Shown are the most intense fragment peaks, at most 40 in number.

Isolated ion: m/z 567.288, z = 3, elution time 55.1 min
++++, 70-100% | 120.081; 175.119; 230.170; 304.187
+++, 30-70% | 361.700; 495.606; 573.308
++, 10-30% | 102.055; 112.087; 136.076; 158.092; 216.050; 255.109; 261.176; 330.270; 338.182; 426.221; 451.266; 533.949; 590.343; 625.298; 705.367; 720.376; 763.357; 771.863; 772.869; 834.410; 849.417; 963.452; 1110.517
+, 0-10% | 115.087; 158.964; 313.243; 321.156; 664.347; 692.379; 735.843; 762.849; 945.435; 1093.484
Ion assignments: 102.055 immonium E, 112.087 immonium R-NH3, 120.081 immonium F, 136.076 immonium Y, 158.092 y(1)-NH3+, 175.119 y(1)+, 230.170 intact tag, 304.187 y(4)++, 321.156 y(2)-NH3+, 338.182 y(2)+, 361.700 y(5)++, 426.221 y(6)++, 451.266 y(3)+, 573.308 b(2)+, 590.343 y(4)-NH3+, 625.298 b(7)++, 692.379 a(3)+, 705.367 y(5)-NH3+, 720.376 b(3)+, 834.410 y(6)-NH3+, 849.417 b(4)+, 963.452 y(7)-NH3+, 1093.484 b(6)+, 1110.517 y(8)-NH3+
Rank 1: (tmt)-DK(succ)FEEDRIYR
Posterior probability: 90%
Alternatives: none close
Mods: a TMT 6/10/11-plex tag on the N-terminus and succinylation on K2; Monoisotopic mass: 1698.8416 Da; Explained intensity: 74%; Backbone bonds with an ion: 8 of 9; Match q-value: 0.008; Observed mass: 1698.842 Da; Residues whose order the peaks leave open: D1-K2

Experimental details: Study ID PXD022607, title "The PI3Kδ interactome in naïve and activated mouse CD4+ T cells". The sample under study is from Mus musculus. Proteolysis: trypsin. Fragment spectra were generated by HCD and measured on Q Exactive Plus.